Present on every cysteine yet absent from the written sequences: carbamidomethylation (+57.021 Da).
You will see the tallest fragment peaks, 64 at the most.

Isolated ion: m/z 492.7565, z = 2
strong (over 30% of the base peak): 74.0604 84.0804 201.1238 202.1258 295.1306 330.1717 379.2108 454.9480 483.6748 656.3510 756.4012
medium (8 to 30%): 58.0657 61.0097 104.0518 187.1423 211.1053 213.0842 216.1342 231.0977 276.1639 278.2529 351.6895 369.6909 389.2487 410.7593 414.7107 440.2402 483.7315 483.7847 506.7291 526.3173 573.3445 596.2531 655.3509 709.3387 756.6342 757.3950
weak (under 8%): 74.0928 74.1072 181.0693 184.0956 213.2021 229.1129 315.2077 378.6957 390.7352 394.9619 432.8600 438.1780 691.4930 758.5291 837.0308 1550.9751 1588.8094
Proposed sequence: DITEHLTR
Estimated confidence: 99%
Modifications: none | Formula: C41H69N13O15 | Monoisotopic mass: 983.5036 Da | Intensity explained: 28% | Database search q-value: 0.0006 | Precursor neutral mass: 983.498 Da | Order taken from the database: D1-I2, T7-R8
Peaks accounted for: 276.1639 (y2 +TR), 389.2487 (y3 +L), 526.3173 (y4 +H), 655.3509 (y5 +E), 756.4012 (y6 +T), 330.1717 (b3 +DIT), 709.3387 (b6 +EHL), 211.1053 (b2-18), 201.1238 (a2), 74.0604 (immonium T)

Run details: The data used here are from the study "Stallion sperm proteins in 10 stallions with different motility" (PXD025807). The sample was prepared from Equus caballus. Recorded for this sample: material: spermatozoa; method: reversed-phase UHPLC, positive ESI, Q-TOF, auto MS/MS, label-free. Digestion of the proteins employed trypsin. Fragmentation was carried out by CID.